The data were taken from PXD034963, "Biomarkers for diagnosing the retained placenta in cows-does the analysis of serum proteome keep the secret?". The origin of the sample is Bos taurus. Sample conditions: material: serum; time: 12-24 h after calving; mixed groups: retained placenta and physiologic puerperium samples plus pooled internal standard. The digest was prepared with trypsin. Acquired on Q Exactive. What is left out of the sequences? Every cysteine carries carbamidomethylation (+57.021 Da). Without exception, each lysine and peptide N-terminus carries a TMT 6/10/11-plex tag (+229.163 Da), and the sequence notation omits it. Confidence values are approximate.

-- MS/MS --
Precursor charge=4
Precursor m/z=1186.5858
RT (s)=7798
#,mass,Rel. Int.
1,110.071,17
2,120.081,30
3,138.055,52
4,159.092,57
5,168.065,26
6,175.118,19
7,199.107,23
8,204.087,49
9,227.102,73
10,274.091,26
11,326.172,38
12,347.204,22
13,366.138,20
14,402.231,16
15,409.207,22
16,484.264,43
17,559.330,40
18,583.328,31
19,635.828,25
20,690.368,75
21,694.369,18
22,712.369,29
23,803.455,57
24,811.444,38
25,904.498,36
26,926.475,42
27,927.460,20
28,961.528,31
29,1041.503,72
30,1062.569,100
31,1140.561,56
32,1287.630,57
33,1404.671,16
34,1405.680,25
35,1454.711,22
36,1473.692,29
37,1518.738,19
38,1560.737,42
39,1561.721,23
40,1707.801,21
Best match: DTLMITGTPEVTCVVVNVGHDNPEVQFSWFVDDVEVHTAR at M+1, 65% or DTLMITGTPEVTCVVVN(deam)VGHDNPEVQFSWFVDDVEVHTAR, 15% or DTLMITGTPEVTCVVVNVGHDN(deam)PEVQFSWFVDDVEVHTAR, 10%
Measured neutral mass: 4742.314 Da (M+1 peak)
Interpreted peaks, assuming the first: imm(H) 110.071 | imm(F) 120.081 | imm(W) 159.092 | y1 175.118 | TP internal 199.107 | PE internal 227.102 | PEV internal 326.172 | y3 347.204 | y4 484.264 | b3 559.330 | y5 583.328 | b4 690.368 | y6-H2O 694.369 | y6 712.369 | b5 803.455 | y7 811.444 | b6 904.498 | y8 926.475 | b7 961.528 | y9 1041.503 | b8 1062.569 | y10 1140.561 | y11 1287.630 | b24^2 1404.671 | y12 1473.692 | y13 1560.737 | y14 1707.801